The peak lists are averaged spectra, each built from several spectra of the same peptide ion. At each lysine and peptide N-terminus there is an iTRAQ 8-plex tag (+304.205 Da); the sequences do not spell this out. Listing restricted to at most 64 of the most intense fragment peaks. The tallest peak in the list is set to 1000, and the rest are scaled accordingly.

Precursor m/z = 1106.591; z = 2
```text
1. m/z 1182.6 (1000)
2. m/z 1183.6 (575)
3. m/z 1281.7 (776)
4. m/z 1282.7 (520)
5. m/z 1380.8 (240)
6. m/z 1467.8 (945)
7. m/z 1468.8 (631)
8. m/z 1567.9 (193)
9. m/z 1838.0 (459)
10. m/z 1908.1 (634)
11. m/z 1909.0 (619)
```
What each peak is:
1182.6: y10
1281.7: y11 +V
1380.8: y12 +V
1467.8: y13 +S
1183.6: y10 iso1
1282.7: y11 iso1
1468.8: y13 iso1
Ranked matches:
1) AGVNVSVVYGVMPPEAYR | tentative

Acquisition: Species sampled: Arabidopsis thaliana. Fragmented using CID. Expect fragment mass errors of up to 0.5 m/z.